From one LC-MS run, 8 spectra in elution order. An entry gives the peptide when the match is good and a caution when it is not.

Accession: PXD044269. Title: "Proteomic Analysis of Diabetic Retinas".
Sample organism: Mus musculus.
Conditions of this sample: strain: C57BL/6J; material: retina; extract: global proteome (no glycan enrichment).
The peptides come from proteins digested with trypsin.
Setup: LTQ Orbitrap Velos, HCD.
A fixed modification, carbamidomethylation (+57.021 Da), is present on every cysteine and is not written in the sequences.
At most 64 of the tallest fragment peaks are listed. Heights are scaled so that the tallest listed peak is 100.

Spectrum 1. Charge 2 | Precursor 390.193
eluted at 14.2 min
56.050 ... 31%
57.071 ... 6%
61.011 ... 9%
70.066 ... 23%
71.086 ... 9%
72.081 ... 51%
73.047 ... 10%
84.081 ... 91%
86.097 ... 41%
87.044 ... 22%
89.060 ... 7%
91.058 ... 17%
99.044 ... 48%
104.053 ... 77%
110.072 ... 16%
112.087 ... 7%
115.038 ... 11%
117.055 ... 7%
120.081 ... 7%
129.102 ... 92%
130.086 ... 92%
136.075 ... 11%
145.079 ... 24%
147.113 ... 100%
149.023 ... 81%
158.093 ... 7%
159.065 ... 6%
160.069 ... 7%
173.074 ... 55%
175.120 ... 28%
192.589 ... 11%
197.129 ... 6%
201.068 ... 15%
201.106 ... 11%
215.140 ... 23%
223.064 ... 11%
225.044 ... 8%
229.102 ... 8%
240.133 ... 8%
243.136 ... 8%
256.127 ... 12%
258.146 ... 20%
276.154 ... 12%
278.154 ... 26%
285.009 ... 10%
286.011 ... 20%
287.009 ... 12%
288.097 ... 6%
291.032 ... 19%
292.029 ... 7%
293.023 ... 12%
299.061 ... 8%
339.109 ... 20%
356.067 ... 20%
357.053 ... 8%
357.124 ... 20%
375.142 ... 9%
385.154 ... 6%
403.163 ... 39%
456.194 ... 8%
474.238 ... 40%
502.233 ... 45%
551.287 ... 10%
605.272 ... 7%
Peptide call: M[Oxidation]VS[Dehydrated]SVMK
Assignment confidence: very low
Not ruled out: M[Oxidation]VSS[Dehydrated]VMK (very low)
Measured neutral mass: 778.371 Da
Peaks accounted for, assuming the first:
V immonium	72.081
K-NH3 immonium	84.081
M immonium	104.053
y1-H2O	129.102
y1-NH3	130.086
y1	147.113
b2-H2O	229.102
int(VS[Dehydrated]S)	256.127
y2	278.154
b4-H2O	385.154
b4	403.163
a5	474.238
b5	502.233

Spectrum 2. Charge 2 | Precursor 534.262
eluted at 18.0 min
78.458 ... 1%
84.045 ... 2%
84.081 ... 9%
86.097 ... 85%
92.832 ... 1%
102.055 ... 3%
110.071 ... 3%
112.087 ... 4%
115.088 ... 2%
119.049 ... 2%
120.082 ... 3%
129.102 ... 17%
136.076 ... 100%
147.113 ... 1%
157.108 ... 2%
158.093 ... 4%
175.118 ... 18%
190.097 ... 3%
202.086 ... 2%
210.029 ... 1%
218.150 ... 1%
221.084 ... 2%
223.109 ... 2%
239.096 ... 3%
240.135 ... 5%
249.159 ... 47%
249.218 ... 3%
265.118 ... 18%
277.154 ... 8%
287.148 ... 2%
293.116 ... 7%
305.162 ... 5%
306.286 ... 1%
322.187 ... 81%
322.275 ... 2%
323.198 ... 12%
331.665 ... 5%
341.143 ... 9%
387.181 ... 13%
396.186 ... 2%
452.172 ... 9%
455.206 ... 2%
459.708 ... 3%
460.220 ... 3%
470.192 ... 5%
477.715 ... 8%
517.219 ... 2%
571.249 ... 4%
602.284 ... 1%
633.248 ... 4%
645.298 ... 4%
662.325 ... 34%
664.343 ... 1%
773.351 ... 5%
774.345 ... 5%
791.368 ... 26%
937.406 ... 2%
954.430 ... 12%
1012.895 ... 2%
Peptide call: IYEKD[Dehydrated]DFR
Assignment confidence: low
Not ruled out: IYEKDD[Dehydrated]FR (low)
Measured neutral mass: 1066.509 Da
Peaks accounted for, assuming the first:
E-H2O immonium	84.045
K-NH3 immonium	84.081
L/I immonium	86.097
E immonium	102.055
R-NH3 immonium	112.087
F immonium	120.082
Y immonium	136.076
y1-H2O	157.108
y1-NH3	158.093
y1	175.118
a2	249.159
b2	277.154
y2-NH3	305.162
y2	322.187
y5²⁺	331.665
int(KD[Dehydrated]D)	341.143
y6-H2O²⁺	387.181
y6²⁺	396.186
y7²⁺	477.715
y5-NH3	645.298
y5	662.325
y6-H2O	773.351
y6-NH3	774.345
y6	791.368
y7-NH3	937.406
y7	954.430

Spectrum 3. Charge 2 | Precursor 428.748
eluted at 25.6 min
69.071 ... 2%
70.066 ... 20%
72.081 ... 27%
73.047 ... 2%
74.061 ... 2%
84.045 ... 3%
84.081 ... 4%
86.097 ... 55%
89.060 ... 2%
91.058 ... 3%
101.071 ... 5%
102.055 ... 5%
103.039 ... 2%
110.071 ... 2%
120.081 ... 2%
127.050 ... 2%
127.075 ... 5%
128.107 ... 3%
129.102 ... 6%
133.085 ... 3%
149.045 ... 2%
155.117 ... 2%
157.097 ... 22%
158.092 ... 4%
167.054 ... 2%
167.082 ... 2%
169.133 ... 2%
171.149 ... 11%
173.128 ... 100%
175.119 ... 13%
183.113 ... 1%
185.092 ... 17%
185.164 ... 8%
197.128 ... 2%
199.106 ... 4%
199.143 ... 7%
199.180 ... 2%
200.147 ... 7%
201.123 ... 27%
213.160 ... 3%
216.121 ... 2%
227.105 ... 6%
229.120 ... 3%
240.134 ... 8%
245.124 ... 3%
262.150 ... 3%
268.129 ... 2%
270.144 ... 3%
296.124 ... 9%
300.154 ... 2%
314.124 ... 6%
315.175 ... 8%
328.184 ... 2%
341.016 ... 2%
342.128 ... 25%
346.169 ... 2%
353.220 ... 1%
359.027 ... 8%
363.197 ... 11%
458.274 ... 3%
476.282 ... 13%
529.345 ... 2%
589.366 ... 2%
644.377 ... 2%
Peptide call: D[Dehydrated]GLILTSR
Assignment confidence: medium
Measured neutral mass: 855.481 Da
Peaks accounted for:
T immonium	74.061
L/I immonium	86.097
a2	127.050
y1-NH3	158.092
y1	175.119
a3	240.134
y2-NH3	245.124
y2	262.150
b3	268.129
y3-NH3	346.169
y3	363.197
y4-H2O	458.274
y4	476.282
y5	589.366

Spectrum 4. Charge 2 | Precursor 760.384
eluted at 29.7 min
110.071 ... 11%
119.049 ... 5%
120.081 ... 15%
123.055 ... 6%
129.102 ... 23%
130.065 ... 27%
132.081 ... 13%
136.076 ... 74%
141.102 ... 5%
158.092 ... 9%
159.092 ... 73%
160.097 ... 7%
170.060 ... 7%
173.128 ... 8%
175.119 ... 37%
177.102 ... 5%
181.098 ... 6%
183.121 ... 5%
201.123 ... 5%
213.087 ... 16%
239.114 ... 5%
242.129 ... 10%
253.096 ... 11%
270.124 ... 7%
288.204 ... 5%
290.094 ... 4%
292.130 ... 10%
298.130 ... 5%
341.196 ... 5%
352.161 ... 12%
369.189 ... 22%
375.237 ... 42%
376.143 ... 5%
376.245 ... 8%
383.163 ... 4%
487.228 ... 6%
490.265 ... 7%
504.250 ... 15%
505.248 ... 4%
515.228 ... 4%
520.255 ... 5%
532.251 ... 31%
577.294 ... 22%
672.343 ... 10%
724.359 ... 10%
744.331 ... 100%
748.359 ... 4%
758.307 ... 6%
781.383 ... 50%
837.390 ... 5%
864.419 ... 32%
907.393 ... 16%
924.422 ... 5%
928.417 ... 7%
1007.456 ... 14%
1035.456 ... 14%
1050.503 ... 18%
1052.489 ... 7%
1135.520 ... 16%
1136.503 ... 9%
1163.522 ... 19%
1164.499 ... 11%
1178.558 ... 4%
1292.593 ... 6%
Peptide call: VKEGMNIVEAME[Methyl]R
Assignment confidence: very low
Measured neutral mass: 1518.753 Da
Peaks accounted for:
y1-NH3	158.092
y1	175.119
y4	520.255
y6	748.359
y11	1292.593

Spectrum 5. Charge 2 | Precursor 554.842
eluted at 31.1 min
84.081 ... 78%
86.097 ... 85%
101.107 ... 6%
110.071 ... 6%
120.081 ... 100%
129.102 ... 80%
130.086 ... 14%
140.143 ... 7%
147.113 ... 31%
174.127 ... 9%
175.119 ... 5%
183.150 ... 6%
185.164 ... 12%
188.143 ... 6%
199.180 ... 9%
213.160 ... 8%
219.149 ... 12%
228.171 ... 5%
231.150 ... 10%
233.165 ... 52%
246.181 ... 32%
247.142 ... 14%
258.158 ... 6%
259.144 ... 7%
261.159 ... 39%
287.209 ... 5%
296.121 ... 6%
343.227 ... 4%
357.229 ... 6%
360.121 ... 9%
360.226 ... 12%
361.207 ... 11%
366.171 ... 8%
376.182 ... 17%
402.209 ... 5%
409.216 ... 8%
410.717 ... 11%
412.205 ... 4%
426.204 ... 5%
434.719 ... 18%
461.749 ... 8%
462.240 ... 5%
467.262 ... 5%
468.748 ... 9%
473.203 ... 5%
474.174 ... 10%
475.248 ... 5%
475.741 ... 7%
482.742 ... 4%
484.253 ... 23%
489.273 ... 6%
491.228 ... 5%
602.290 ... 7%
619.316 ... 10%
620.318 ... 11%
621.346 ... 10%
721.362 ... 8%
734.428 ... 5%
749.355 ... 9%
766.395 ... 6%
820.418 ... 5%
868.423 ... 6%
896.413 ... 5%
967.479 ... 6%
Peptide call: KFVIFLDVK
Assignment confidence: low
Measured neutral mass: 1107.669 Da
Peaks accounted for:
K-NH3 immonium	84.081
L/I immonium	86.097
a1	101.107
F immonium	120.081
y1-H2O	129.102
y1-NH3	130.086
y1	147.113
y2-H2O	228.171
y2	246.181
b2-H2O	258.158
b2-NH3	259.144
b3-H2O	357.229
int(FVI)	360.226
y3	361.207
int(IFLD)	489.273

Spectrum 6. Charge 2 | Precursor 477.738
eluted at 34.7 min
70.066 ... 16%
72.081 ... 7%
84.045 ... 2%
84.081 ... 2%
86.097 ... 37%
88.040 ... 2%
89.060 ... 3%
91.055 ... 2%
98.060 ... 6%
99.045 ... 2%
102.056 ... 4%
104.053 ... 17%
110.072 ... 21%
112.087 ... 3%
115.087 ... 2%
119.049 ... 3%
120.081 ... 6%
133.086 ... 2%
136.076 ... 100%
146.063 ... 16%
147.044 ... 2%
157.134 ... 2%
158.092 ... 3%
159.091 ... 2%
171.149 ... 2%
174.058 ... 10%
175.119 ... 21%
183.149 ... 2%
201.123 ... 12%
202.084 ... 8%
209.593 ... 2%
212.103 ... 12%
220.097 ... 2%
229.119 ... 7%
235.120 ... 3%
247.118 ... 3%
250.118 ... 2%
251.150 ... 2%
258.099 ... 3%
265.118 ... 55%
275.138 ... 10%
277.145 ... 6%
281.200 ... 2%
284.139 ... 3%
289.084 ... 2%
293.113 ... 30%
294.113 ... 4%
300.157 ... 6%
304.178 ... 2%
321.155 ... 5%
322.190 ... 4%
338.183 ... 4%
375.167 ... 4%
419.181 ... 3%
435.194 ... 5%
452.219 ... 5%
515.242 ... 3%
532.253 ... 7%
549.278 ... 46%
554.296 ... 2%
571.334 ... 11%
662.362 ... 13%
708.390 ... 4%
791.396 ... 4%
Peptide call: YELPNYR
Assignment confidence: high
Modified residues: none
Molecular formula: C44H63N11O13
Theoretical neutral mass: 953.4607 Da
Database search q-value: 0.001
Measured neutral mass: 953.461 Da
Peptide ends: one end was not made by the enzyme
Peaks accounted for:
P immonium	70.066
E-H2O immonium	84.045
L/I immonium	86.097
E immonium	102.056
R-NH3 immonium	112.087
Y immonium	136.076
y1-NH3	158.092
y1	175.119
int(PN)	212.103
a2	265.118
y4²⁺	275.138
b2	293.113
y2-NH3	321.155
y2	338.183
int(PNY)	375.167
y3-NH3	435.194
y3	452.219
y4-NH3	532.253
y4	549.278
y5	662.362
y6	791.396

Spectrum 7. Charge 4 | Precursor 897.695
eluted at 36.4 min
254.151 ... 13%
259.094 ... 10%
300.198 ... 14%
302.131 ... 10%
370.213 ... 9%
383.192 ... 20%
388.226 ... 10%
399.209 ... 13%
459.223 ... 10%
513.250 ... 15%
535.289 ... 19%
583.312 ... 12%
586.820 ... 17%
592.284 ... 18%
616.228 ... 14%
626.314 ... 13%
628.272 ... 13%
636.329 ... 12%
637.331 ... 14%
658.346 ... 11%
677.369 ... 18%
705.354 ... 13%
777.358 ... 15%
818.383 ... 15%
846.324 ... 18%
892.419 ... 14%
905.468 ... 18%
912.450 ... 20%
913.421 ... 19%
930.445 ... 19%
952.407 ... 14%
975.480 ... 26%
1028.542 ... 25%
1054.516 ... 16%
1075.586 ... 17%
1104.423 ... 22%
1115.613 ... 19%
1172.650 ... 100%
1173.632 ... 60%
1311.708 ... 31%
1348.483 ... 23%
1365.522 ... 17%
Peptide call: M[Oxidation]IEED[Dehydrated]TEEEEDKASVLGQLASLPGLDLSSLKDK
Assignment confidence: very low
Not ruled out: M[Oxidation]IE[Dehydrated]EDTEEEEDKASVLGQLASLPGLDLSSLKDK (very low); M[Oxidation]IEE[Dehydrated]DTEEEEDKASVLGQLASLPGLDLSSLKDK (very low)
Measured neutral mass: 3586.751 Da
Peaks accounted for, assuming the first:
int(PGLD)	383.192
int(PGLDLS)	583.312
y11²⁺	586.820
b5	616.228
b7	846.324
b17²⁺	952.407
y10	1075.586
b9	1104.423
y11	1172.650
b11	1348.483

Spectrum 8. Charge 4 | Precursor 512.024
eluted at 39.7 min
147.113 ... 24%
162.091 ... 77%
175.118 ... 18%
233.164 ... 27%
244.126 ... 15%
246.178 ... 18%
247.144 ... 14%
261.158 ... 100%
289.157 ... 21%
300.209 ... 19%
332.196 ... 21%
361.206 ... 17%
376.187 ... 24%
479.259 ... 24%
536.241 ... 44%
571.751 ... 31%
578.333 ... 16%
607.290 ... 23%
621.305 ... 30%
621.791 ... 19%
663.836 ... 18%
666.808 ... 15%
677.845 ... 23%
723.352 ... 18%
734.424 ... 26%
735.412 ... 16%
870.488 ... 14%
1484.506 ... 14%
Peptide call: M[Oxidation]LAEDELRD[Dehydrated]AVLLVFANK
Assignment confidence: very low
Not ruled out: M[Oxidation]LAED[Dehydrated]ELRDAVLLVFANK (very low); M[Oxidation]LAE[Dehydrated]DELRDAVLLVFANK (very low); M[Oxidation]LAEDE[Dehydrated]LRDAVLLVFANK (very low)
Measured neutral mass: 2044.067 Da
Peaks accounted for, assuming the first:
y1	147.113
y2-NH3	244.126
int(VF)	247.144
y2	261.158
y3	332.196
y4	479.259
b9²⁺	536.241
b10²⁺	571.751
y5	578.333
b11²⁺	621.305
b12²⁺	677.845